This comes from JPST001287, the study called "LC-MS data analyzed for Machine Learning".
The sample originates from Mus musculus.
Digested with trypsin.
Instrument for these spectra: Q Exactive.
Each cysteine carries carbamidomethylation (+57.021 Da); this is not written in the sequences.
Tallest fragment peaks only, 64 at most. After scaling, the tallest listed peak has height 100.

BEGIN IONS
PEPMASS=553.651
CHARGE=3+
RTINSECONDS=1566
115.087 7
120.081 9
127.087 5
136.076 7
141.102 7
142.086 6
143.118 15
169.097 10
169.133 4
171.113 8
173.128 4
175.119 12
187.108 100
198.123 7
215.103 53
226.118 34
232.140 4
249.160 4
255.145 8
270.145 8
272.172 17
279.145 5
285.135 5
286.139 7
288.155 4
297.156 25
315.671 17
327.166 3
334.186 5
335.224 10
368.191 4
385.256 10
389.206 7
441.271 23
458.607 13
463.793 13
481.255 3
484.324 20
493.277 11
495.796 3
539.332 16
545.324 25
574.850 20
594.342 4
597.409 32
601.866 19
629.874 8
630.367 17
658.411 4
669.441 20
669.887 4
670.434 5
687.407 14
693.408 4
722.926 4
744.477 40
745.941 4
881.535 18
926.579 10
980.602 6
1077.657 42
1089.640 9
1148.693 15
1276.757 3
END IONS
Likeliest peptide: DVAPQAPVHFLVIPR
Assignment confidence: 99%
Could also be: none in contention
PTMs: none
Molecular formula: C78H123N21O19
Matched intensity: 75%
Bond coverage: 13 of 14
Protein's organism: Mus musculus
Observed mass: 1657.931 Da
Order not fixed by the main ion series: D1-V2
Peak identities: Imm-F = 120.08, int(AP-CO) = 141.10, int(VA-CO) = 143.12, int(AP) = 169.10, int(VA) = 171.11, y1 = 175.12, a2 = 187.11, int(PQ-CO) = 198.12, b2 = 215.10, int(PQ) = 226.12, y2-NH3 = 255.15, y2 = 272.17, int(HF) = 285.14, b3 = 286.14, int(APQ) = 297.16, int(PVH) = 334.19, int(APQA) = 368.19, y3 = 385.26, y7(2+) = 441.27, y12(3+) = 458.61, int(PVHF) = 481.26, y4 = 484.32, int(PQAPV) = 493.28, y9(2+) = 539.33, y10(2+) = 574.85, int(PVHFL) = 594.34, y5 = 597.41, y11-NH3(2+) = 630.37, y12(2+) = 687.41, int(PVHFLV) = 693.41, y13(2+) = 722.93, y6 = 744.48, y7 = 881.54, y8 = 980.60, y9 = 1077.66, y10 = 1148.69, y11 = 1276.76